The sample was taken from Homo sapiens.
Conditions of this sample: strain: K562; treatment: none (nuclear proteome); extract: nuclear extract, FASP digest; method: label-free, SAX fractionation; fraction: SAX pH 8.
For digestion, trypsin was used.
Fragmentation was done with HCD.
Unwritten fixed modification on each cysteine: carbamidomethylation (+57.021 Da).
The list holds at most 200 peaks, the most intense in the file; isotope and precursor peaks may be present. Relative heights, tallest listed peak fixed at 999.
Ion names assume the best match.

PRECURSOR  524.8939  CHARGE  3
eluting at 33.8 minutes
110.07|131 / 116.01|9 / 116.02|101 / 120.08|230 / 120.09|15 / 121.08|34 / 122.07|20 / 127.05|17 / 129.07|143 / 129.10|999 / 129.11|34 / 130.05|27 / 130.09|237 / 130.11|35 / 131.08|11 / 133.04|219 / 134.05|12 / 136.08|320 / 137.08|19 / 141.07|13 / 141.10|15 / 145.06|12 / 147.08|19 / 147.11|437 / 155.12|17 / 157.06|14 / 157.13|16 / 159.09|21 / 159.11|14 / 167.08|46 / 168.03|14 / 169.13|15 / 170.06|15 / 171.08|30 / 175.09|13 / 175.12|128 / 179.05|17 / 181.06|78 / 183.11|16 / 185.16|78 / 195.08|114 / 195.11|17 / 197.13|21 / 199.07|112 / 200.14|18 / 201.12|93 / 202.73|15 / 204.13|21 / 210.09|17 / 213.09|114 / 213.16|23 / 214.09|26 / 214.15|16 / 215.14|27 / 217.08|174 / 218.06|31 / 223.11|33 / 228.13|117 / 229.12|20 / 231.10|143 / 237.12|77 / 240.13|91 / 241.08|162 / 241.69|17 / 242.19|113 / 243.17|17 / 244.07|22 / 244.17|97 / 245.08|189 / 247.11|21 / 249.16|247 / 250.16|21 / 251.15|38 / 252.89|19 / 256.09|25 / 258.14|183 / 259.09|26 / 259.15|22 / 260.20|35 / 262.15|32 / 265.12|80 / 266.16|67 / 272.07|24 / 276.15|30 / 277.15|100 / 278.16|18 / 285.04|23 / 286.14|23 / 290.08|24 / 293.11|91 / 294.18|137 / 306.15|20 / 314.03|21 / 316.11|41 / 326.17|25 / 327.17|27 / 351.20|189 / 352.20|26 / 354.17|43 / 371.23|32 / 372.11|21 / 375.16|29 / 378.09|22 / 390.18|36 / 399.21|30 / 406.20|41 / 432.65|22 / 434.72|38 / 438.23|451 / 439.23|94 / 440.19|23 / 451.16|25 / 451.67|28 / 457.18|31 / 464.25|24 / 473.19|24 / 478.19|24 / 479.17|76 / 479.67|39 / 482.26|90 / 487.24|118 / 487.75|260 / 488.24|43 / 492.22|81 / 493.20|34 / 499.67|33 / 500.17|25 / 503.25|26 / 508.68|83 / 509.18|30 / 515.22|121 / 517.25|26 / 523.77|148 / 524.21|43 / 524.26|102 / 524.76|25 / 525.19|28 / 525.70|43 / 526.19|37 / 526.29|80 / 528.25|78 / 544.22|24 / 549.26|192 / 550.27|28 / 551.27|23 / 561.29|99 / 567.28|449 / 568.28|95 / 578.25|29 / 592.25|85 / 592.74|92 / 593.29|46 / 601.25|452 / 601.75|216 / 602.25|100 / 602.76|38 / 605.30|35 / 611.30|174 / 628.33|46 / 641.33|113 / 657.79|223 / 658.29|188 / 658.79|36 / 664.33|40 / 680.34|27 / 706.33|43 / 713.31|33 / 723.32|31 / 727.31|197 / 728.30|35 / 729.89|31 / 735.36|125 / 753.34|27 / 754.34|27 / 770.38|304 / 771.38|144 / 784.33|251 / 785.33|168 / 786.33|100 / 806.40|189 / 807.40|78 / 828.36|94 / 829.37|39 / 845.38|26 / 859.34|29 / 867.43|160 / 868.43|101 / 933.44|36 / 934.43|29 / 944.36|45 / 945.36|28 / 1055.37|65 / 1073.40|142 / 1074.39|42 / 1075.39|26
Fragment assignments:
147.11  y1
294.18  y2
351.20  y3
438.23  y4
567.28  y5
727.31  y6
784.33  y7
944.36  y8
1073.40  y9
601.25  y10(2+)
657.79  y11(2+)
259.09  b2
129.10  y1-H2O
130.09  y1-NH3
277.15  y2-NH3
549.26  y5-H2O
592.25  y10-H2O(2+)
592.74  y10-NH3(2+)
713.31  y12-H2O(2+)
241.08  b2-H2O
354.17  b3-H2O
482.26  b4-H2O
611.30  b5-H2O
828.36  b7-H2O
231.10  a2
371.23  internal ELK
378.09  internal CGC
120.08  immonium F
133.04  immonium C(cam)
121.08  immonium F 13C
134.05  immonium C(cam) 13C
278.16  y2-NH3 13C
352.20  y3 13C
439.23  y4 13C
550.27  y5-H2O 13C
568.28  y5 13C
601.75  y10(2+) 13C
602.25  y10(2+) 13C2
602.76  y10(2+) 13C3
658.29  y11(2+) 13C
658.79  y11(2+) 13C2
728.30  y6 13C
785.33  y7 13C
786.33  y7 13C2
829.37  b7-H2O 13C
945.36  y8 13C
Shortlist:
* EELKECGCESGFK: very high, 99%
Modifications: only the fixed ones
Chemical formula: C64H101N17O25S2
Calculated monoisotopic mass: 1571.6596 Da
Error: +0.2 ppm
Bonds covered: 11 of 12
Protein: Ankyrin repeat domain-containing protein 11 (ANKRD11, Q6UB99)
Position in protein: 974-986
Protein's organism: Homo sapiens
Neutral mass: 1571.660 Da